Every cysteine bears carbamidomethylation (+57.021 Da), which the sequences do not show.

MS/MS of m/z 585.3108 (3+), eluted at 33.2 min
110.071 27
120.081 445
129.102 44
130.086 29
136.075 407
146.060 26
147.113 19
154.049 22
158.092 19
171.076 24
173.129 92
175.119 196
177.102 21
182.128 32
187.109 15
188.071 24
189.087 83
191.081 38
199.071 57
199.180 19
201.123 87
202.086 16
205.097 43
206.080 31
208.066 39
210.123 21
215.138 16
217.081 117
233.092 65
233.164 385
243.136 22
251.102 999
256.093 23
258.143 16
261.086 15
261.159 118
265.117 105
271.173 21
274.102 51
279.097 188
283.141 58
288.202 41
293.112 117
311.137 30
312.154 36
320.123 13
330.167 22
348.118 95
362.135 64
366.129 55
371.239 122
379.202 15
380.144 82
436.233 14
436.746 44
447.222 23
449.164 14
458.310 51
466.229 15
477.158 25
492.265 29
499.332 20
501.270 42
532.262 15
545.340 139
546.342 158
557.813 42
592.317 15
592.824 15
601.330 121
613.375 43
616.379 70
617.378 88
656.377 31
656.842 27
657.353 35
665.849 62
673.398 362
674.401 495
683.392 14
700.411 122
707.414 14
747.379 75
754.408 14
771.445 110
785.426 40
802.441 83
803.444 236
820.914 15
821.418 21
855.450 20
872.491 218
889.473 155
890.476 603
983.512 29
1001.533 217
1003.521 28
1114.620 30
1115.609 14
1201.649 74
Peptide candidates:
1. LFYESIETASNKPVR (0.50)
2. LFYESLETASNKPVR (0.50)
These differ only by I and L, which have the same mass.
Measured neutral mass: 1752.911 Da
Fragment ions, taking the likeliest candidate: 175.119 y1, 371.239 y3, 499.332 y4, 613.375 y5, 700.411 y6, 771.445 y7, 872.491 y8, 436.746 y8^2, 1001.533 y9, 501.270 y9^2, 1114.620 y10, 557.813 y10^2, 1201.649 y11, 601.330 y11^2, 665.849 y12^2, 747.379 y13^2, 820.914 y14^2, 261.159 b2, 158.092 y1-NH3, 492.265 y9-H2O^2, 592.317 y11-H2O^2, 656.842 y12-H2O^2, 233.164 a2, 312.154 internal ESI-H2O, 330.167 internal ESI, 362.135 internal YES-H2O, 380.144 internal YES, 120.081 imm. F, 136.075 imm. Y, 592.824 y11-H2O^2 isotope, 821.418 y14^2 isotope

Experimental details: The protease here was trypsin. Data were collected with HCD fragmentation on Q Exactive.